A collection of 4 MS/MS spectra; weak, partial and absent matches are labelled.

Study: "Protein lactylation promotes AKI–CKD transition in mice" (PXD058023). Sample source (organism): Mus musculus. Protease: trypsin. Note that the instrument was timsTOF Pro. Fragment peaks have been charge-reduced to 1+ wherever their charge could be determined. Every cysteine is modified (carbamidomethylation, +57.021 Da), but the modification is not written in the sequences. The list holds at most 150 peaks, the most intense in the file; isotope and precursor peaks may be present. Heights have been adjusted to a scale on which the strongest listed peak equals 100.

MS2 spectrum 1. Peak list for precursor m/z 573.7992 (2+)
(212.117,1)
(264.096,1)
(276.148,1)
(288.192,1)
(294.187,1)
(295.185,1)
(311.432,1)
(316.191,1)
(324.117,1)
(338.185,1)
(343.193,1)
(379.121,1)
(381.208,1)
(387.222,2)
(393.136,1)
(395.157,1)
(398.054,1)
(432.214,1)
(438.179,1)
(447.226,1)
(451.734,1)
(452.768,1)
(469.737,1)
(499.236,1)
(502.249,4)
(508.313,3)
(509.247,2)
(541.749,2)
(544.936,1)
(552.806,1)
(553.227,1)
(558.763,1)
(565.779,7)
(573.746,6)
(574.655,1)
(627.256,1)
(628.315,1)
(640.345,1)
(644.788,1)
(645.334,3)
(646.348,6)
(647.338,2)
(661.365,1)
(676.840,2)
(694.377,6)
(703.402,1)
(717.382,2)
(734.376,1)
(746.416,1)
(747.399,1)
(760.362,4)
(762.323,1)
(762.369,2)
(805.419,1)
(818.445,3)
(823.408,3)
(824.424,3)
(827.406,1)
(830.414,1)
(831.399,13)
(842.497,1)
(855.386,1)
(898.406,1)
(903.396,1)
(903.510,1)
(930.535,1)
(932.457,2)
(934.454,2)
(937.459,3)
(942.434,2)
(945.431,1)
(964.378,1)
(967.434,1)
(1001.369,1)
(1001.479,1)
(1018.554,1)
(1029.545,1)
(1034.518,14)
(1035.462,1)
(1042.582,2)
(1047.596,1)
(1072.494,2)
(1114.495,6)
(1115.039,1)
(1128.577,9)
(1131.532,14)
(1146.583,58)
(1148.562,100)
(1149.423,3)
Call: K[+86.0368]TADPCLQK - 40%
Ions assigned:
m/z 645.334: y5
m/z 760.362: y6
m/z 831.399: y7
m/z 387.222: b3
m/z 502.249: b4
m/z 628.315: y5-NH3
m/z 855.386: b7-NH3
m/z 288.192: a2
m/z 1146.583: parent

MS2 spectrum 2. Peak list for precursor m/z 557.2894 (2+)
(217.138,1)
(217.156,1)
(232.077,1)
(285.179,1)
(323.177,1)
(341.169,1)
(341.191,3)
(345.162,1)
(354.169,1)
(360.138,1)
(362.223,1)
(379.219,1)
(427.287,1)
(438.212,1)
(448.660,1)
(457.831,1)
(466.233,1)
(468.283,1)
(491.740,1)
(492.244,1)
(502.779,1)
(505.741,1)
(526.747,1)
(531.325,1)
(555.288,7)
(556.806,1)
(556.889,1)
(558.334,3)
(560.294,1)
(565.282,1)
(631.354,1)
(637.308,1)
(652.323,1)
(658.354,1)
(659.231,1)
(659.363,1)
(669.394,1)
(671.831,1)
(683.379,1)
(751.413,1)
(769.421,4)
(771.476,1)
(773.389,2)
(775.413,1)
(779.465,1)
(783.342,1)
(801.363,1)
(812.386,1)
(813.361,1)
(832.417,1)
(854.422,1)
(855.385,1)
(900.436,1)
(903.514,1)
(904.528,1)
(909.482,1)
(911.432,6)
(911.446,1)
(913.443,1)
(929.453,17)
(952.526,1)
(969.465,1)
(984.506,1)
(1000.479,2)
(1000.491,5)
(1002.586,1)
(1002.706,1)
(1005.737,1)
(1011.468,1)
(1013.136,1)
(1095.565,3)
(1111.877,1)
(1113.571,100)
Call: LACK[+86.0368]VDGHK - 90%
Ions assigned:
m/z 341.191: y3
m/z 555.288: y5
m/z 769.421: y6
m/z 929.453: y7
m/z 1000.491: y8
m/z 345.162: b3
m/z 658.354: b5
m/z 773.389: b6
m/z 438.212: y4-H2O
m/z 751.413: y6-H2O
m/z 911.446: y7-H2O
m/z 491.740: y8-H2O 2+
m/z 1113.571: parent

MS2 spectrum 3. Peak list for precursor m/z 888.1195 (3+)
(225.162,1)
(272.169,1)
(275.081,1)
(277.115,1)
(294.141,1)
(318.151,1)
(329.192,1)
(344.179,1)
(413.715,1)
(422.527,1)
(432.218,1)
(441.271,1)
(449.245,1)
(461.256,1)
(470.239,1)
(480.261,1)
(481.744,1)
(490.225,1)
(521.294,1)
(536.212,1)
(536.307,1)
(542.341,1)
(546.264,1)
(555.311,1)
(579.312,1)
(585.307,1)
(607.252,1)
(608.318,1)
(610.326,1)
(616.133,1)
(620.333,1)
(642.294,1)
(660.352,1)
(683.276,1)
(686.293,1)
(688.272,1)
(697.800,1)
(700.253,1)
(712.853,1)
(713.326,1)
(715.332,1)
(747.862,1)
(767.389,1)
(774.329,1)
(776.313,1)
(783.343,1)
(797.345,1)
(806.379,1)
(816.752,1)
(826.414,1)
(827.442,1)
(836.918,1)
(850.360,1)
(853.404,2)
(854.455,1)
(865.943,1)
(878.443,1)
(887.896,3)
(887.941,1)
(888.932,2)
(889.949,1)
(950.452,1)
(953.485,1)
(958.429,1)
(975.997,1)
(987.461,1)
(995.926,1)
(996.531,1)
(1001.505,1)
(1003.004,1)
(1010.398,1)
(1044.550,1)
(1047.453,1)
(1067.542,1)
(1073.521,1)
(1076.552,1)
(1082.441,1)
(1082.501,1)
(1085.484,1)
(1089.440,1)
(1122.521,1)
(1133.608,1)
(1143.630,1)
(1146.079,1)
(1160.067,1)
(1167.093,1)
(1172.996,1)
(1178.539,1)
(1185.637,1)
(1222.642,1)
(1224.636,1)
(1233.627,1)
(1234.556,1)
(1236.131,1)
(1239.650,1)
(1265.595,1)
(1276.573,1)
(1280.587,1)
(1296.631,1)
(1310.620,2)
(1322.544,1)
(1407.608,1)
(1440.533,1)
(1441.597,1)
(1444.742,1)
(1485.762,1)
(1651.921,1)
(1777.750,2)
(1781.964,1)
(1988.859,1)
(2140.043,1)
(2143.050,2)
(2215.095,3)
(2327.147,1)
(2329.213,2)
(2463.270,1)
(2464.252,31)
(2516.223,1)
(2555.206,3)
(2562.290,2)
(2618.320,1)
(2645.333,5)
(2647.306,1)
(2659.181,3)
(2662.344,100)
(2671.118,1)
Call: TPHLAGTQNNFELAK[+86.0368]QIHDQWK - 30%
Ions assigned:
m/z 461.256: y3
m/z 713.326: y5
m/z 826.414: y6
m/z 413.715: y6 2+
m/z 1239.650: y9
m/z 620.333: y9 2+
m/z 2143.050: y17
m/z 2327.147: y19
m/z 2464.252: y20
m/z 449.245: b4
m/z 1310.620: b12
m/z 747.862: b14 2+
m/z 2516.223: b21
m/z 1222.642: y9-NH3
m/z 318.151: b3-H2O
m/z 660.352: b7-H2O
m/z 2662.344: parent

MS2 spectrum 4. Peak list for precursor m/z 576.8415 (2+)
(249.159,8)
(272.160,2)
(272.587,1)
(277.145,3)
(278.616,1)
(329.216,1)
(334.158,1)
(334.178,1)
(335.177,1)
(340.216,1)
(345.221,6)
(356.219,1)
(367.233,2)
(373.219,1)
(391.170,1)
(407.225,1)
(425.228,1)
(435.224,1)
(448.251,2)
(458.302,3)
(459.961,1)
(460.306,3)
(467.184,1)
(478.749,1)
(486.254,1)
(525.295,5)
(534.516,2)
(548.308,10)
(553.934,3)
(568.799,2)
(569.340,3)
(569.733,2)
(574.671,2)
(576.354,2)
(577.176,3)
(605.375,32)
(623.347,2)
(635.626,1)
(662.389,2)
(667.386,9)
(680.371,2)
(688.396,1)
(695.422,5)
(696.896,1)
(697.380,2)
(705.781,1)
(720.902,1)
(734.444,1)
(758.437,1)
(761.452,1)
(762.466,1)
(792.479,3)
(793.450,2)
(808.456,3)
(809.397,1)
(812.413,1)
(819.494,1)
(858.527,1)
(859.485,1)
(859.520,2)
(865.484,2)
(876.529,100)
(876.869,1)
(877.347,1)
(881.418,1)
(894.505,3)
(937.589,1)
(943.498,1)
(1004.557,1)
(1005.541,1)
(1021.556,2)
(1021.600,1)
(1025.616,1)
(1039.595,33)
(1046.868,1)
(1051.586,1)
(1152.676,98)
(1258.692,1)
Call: IYGK[+86.0368]FLGLR - 90%
Ions assigned:
m/z 345.221: y3
m/z 458.302: y4
m/z 605.375: y5
m/z 819.494: y6
m/z 876.529: y7
m/z 1039.595: y8
m/z 334.178: b3
m/z 548.308: b4
m/z 808.456: b6
m/z 865.484: b7
m/z 859.520: y7-NH3
m/z 249.159: a2
m/z 1152.676: parent
m/z 272.160: GK[+86.0368] internal
m/z 435.224: YGK[+86.0368] internal